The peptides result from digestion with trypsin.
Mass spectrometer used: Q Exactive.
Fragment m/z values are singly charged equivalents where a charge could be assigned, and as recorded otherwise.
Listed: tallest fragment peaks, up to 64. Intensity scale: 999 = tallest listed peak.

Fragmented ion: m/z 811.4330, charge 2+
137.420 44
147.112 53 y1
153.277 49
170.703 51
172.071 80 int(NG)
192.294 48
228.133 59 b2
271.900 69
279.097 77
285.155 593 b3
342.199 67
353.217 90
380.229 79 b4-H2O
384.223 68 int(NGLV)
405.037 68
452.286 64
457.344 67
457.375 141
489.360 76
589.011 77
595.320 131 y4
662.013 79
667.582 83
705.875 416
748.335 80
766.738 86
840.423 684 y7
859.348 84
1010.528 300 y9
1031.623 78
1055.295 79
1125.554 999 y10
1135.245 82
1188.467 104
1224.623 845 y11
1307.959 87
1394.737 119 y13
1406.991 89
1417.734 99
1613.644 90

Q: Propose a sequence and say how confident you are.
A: INGLVDGISGTWYVK
Confidence in the match: 99%
Alternative assignments: none close

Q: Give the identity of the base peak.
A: The signal at m/z 1125.554 corresponds to y10, namely the last 10 residues (DGISGTWYVK), charge 1+.